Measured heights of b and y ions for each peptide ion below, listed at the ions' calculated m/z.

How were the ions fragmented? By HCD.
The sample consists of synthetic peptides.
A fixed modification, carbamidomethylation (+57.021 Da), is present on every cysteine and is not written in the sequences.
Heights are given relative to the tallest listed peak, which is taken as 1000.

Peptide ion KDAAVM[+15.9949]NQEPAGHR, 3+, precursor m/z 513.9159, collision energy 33
  (175.119 160) (y(1))
  (244.129 30) (b(2))
  (269.148 200) (y(5)^2)
  (315.166 40) (b(3))
  (316.657 60) (b(6)^2)
  (369.199 70) (y(3))
  (373.679 120) (b(7)^2)
  (386.203 30) (b(4))
  (437.708 60) (b(8)^2)
  (440.236 80) (y(4))
  (485.272 220) (b(5))
  (502.229 50) (b(9)^2)
  (537.289 1000) (y(5))
  (632.307 140) (b(6))
  (666.332 160) (y(6))
  (706.323 30) (y(13)^2)
  (746.350 50) (b(7))
  (794.390 40) (y(7))
  (874.409 50) (b(8))
  (908.433 30) (y(8))

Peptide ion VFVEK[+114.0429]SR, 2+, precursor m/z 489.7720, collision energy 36
  (175.119 150) (y(1))
  (247.144 280) (b(2))
  (262.151 70) (y(2))
  (504.289 220) (y(3))
  (633.331 620) (y(4))
  (732.400 1000) (y(5))
  (879.468 320) (y(6))

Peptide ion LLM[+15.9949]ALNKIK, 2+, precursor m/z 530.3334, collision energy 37
  (147.113 518) (y(1))
  (227.175 675) (b(2))
  (260.197 217) (y(2))
  (308.213 24) (y(5)^2)
  (343.732 48) (y(6)^2)
  (374.211 181) (b(3))
  (388.292 205) (y(3))
  (417.249 482) (y(7)^2)
  (445.248 193) (b(4))
  (473.791 361) (y(8)^2)
  (502.335 385) (y(4))
  (558.332 60) (b(5))
  (615.419 410) (y(5))
  (672.375 36) (b(6))
  (686.456 1000) (y(6))
  (800.470 84) (b(7))
  (833.491 916) (y(7))
  (913.554 36) (b(8))
  (946.575 133) (y(8))

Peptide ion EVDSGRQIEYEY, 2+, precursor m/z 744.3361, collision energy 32
  (182.081 420) (y(1))
  (229.118 80) (b(2))
  (311.124 40) (y(2))
  (474.187 30) (y(3))
  (507.746 20) (b(9)^2)
  (644.300 120) (b(6))
  (772.358 180) (b(7))
  (885.442 210) (b(8))
  (1014.485 1000) (b(9))
  (1057.495 70) (y(8))
  (1144.527 160) (y(9))
  (1177.548 270) (b(10))
  (1259.554 310) (y(10))
  (1306.591 160) (b(11))

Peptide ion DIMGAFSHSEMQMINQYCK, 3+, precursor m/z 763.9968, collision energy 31
  (147.113 210) (y(1))
  (229.118 1000) (b(2))
  (307.143 600) (y(2))
  (360.159 40) (b(3))
  (417.180 90) (b(4))
  (470.207 470) (y(3))
  (488.217 90) (b(5))
  (538.229 30) (b(10)^2)
  (598.265 270) (y(4))
  (667.779 70) (b(12)^2)
  (712.308 920) (y(5))
  (716.307 140) (y(11)^2)
  (784.836 180) (y(12)^2)
  (825.392 580) (y(6))
  (828.352 140) (y(13)^2)
  (901.887 180) (y(14)^2)
  (937.405 150) (y(15)^2)
  (956.433 500) (y(7))
  (965.916 770) (y(16)^2)
  (1031.436 850) (y(17)^2)
  (1075.451 180) (b(10))
  (1084.491 160) (y(8))
  (1206.492 110) (b(11))
  (1215.532 170) (y(9))
  (1334.550 140) (b(12))
  (1344.574 100) (y(10))
  (1431.607 170) (y(11))
  (1465.591 60) (b(13))

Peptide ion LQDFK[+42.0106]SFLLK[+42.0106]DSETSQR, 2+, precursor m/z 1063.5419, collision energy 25
  (175.119 90) (y(1))
  (242.150 240) (b(2))
  (303.178 40) (y(2))
  (357.177 210) (b(3))
  (390.210 220) (y(3))
  (491.257 230) (y(4))
  (504.245 100) (b(4))
  (620.300 110) (y(5))
  (674.351 290) (b(5))
  (707.332 310) (y(6))
  (761.383 130) (b(6))
  (811.923 100) (y(13)^2)
  (822.359 830) (y(7))
  (885.457 80) (y(14)^2)
  (908.451 150) (b(7))
  (942.971 40) (y(15)^2)
  (992.464 1000) (y(8))
  (1007.000 110) (y(16)^2)
  (1021.535 290) (b(8))
  (1105.548 990) (y(9))
  (1134.619 220) (b(9))
  (1218.632 720) (y(10))
  (1304.725 150) (b(10))
  (1365.701 480) (y(11))
  (1419.752 50) (b(11))
  (1452.733 920) (y(12))
  (1622.838 250) (y(13))
  (1884.934 110) (y(15))

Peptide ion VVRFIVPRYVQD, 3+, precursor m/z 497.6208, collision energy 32
  (134.045 230) (y(1))
  (199.144 20) (b(2))
  (251.660 20) (b(4)^2)
  (262.103 30) (y(2))
  (308.202 40) (b(5)^2)
  (355.245 60) (b(3))
  (484.314 170) (b(8)^2)
  (502.314 130) (b(4))
  (565.845 160) (b(9)^2)
  (615.398 1000) (b(5))
  (679.409 350) (b(11)^2)
  (696.393 20) (y(11)^2)
  (714.466 120) (b(6))
  (777.389 350) (y(6))
  (876.457 10) (y(7))